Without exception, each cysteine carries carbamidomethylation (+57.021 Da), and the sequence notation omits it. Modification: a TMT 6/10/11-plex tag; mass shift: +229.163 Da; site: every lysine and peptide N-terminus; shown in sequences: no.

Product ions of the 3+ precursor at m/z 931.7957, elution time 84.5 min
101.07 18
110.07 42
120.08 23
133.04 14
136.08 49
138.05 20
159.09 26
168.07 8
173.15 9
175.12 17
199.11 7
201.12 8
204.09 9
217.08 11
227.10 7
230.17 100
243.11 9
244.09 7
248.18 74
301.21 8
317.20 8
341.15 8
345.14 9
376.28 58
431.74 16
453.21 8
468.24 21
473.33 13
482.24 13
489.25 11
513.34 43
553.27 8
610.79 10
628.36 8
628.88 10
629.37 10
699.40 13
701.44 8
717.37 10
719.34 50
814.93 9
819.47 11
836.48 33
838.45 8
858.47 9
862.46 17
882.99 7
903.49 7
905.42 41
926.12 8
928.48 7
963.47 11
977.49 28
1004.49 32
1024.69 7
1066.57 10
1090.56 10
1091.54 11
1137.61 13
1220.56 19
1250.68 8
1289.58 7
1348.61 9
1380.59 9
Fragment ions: 376.28: y1 +K; 513.34: y2 +H; 628.36: y3 +D; 699.40: y4 +A; 862.46: y5 +Y; 431.74: y5^2+; 977.49: y6 +N(deam); 489.25: y6^2+; 1090.56: y7 +I; 317.20: b1 +S; 719.34: b5; 905.42: b6 +W; 1004.49: b7 +V; 1220.56: b9 +TD; 1348.61: b10 +Q; 926.12: precursor-17^3+; 201.12: internal-VT; 217.08: internal-SE; 243.11: internal-NQ; 244.09: internal-DQ; 345.14: internal-TDQ; 101.07: immonium Q; 110.07: immonium H; 136.08: immonium Y; 159.09: immonium W; 230.17: tag ion
Proposed sequence: SSEADWVTDQLNQIN(deam)YADHK (prob. 99%)
PTMs: deamidation on N15
Elemental formula: C116[13C]8H187N29[15N]2O42
Error: -0.2 ppm
Matched intensity: 58%
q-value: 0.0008
Protein: Complement factor B (CFB, P81187)
Organism: Bos taurus
Neutral mass: 2792.365 Da
Stretches of unproven order: S2-D5, T8-D9, L11-Q13

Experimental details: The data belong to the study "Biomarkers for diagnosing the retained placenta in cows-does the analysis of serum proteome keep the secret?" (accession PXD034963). The analysed material came from Bos taurus. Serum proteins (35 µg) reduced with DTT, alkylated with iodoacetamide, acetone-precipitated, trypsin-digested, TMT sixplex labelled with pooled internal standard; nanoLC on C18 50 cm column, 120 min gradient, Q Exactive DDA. Conditions of this sample: material: serum; time: 12-24 h after calving; mixed groups: retained placenta and physiologic puerperium samples plus pooled internal standard. enzyme=trypsin. The mass spectrometer was Q Exactive.